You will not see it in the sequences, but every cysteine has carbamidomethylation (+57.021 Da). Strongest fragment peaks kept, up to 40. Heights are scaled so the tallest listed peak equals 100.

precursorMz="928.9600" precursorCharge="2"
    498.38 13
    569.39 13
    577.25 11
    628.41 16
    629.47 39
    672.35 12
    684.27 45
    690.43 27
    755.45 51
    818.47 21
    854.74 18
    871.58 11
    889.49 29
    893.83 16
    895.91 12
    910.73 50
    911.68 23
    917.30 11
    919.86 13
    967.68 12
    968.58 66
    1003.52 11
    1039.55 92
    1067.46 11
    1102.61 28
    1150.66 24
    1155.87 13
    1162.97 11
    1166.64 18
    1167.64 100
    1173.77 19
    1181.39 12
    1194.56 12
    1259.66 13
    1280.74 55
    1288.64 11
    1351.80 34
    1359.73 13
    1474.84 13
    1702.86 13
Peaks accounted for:
498.38 y4
569.39 y5 +A
684.27 y6 +D
755.45 y7 +A
968.58 y9 +NV
1039.55 y10 +A
1167.64 y11 +Q
1280.74 y12 +I
1351.80 y13 +A
577.25 b6
690.43 b7 +I
818.47 b8 +Q
889.49 b9 +A
1003.52 b10 +N
1102.61 b11 +V
1173.77 b12 +A
1288.64 b13 +D
1359.73 b14 +A
1474.84 b15 +D
1702.86 b17 +EV
1150.66 y11-NH3
672.35 b7-H2O
871.58 b9-H2O
919.86 p-H2O 2+
Peptide matches:
  GVDSFAIQANVADADEVK(+8.01), almost certain
Formula: C73[13C]6H125N19[15N]2O30
Theoretical neutral mass: 1855.9043 Da
Bond coverage: 12 of 17
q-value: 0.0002
Protein: 3-oxoacyl-[acyl-carrier-protein] reductase FabG (fabG, P0A0H9)
Residues: 53-70
Measured neutral mass: 1855.905 Da
Order not shown by the fragments: G1-F5, E16-V17

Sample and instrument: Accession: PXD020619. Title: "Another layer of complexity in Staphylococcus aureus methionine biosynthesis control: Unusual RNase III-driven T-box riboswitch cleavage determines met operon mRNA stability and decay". Biological source: Staphylococcus aureus subsp. aureus str. Newman. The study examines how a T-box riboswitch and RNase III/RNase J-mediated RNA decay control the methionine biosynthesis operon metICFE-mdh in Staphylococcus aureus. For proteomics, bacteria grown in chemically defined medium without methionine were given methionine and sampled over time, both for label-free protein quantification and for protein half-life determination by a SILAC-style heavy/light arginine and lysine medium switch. Recorded for this sample: strain: Newman; material: cells; medium: chemically defined medium without methionine; treatment: methionine addition after methionine deprivation; dose: 10 mM methionine. Enzymatic digestion was performed using trypsin. Expect fragment mass errors of up to 0.5 m/z.